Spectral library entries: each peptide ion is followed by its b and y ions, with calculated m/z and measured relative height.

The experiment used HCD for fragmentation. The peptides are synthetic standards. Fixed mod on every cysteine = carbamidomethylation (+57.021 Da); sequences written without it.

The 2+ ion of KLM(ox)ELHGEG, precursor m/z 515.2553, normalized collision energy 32
- 205.082   3 y(2)
- 242.186   16 b(2)
- 262.103   18 y(3)
- 384.707   100 b(6)(2+)
- 389.222   7 b(3)
- 399.162   79 y(4)
- 413.218   75 b(7)(2+)
- 477.739   70 b(8)(2+)
- 512.246   25 y(5)
- 518.264   16 b(4)
- 631.348   62 b(5)
- 641.289   21 y(6)
- 768.407   33 b(6)
- 788.324   52 y(7)
- 825.429   8 b(7)
- 901.408   49 y(8)

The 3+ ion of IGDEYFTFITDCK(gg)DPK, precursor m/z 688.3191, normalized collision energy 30
- 147.113   9 y(1)
- 171.113   14 b(2)
- 244.166   100 y(2)
- 286.140   11 b(3)
- 359.193   5 y(3)
- 415.182   8 b(4)
- 438.698   1 y(6)(2+)
- 489.221   6 y(7)(2+)
- 545.763   3 y(8)(2+)
- 578.246   7 b(5)
- 601.330   7 y(4)
- 619.298   2 y(9)(2+)
- 669.822   4 y(10)(2+)
- 725.314   5 b(6)
- 743.356   5 y(11)(2+)
- 761.361   20 y(5)
- 824.887   4 y(12)(2+)
- 826.362   6 b(7)
- 876.388   28 y(6)
- 889.409   2 y(13)(2+)
- 910.396   2 b(14)(2+)
- 946.922   2 y(14)(2+)
- 973.430   9 b(8)
- 975.433   5 y(15)(2+)
- 977.436   75 y(7)
- 1090.520   30 y(8)
- 1237.588   14 y(9)
- 1338.636   12 y(10)
- 1485.704   4 y(11)

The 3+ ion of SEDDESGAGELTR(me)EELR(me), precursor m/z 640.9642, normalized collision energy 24
- 217.082   23 b(2)
- 302.219   2 y(2)
- 332.109   6 b(3)
- 447.136   5 b(4)
- 565.812   8 y(9)(2+)
- 576.178   4 b(5)
- 601.330   5 y(10)(2+)
- 629.841   26 y(11)(2+)
- 663.210   2 b(6)
- 673.357   43 y(12)(2+)
- 737.878   18 y(13)(2+)
- 795.392   24 y(14)(2+)
- 852.905   100 y(15)(2+)
- 917.427   1 y(16)(2+)